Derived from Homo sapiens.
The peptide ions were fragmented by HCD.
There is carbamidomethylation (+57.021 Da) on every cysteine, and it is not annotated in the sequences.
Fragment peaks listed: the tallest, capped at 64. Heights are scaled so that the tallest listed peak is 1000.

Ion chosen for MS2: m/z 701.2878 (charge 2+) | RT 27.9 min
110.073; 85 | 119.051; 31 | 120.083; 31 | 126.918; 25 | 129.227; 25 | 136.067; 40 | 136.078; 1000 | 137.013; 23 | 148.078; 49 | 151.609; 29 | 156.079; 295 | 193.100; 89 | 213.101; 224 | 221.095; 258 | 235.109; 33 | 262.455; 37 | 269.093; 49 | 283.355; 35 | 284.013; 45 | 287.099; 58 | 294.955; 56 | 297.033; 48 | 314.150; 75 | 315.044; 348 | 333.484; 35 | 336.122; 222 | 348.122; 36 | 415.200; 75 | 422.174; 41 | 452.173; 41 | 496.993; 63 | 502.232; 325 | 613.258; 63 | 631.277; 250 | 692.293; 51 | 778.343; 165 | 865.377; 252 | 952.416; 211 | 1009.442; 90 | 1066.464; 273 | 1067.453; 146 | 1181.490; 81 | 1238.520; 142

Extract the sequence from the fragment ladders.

The precursor at m/z 701.2878, charge 2+, has a neutral mass of 1400.561 Da.

y series | from C-terminus | start H2O + H+ (19.018):
y1 156.079: +137.061 = H
y2 213.101: +57.022 = G
y3 314.150: +101.049 = T
y4 415.200: +101.050 = T
y5 502.232: +87.032 = S
y6 631.277: +129.045 = perhaps E
y7 778.343: +147.066 = F
y8 865.377: +87.034 = S
y9 952.416: +87.039 = S
y10 1009.442: +57.026 = G
y11 1066.464: +57.022 = G
y12 1181.490: +115.026 = D
y13 1238.520: +57.030 = G
From the final y ion to the full peptide (MH+): 163.05 = Y

Beginning at a proton (1.007), read the b ions from the N-terminus:
b2 221.095: +220.088 = a gap that fits G + Y (order open)
b3 336.122: +115.027 = D

Partial sequence: YGDGGSSF(129.045 Da)STTGH.

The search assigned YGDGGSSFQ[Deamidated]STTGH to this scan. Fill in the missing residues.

129.045: Q[Deamidated], 129.043 by calculation
Its calculated mass is 1400.548 Da, and the precursor gives 1400.561.

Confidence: 99%
Ion assignments:
  110.07 imm. H
  120.08 imm. F
  136.08 imm. Y
  156.08 y1
  193.10 a2
  213.10 y2
  221.10 b2
  235.11 int SF
  314.15 y3
  336.12 b3
  415.20 y4
  502.23 y5
  631.28 y6
  692.29 p-H2O^2+
  778.34 y7
  865.38 y8
  952.42 y9
  1009.44 y10
  1066.46 y11
  1181.49 y12
  1238.52 y13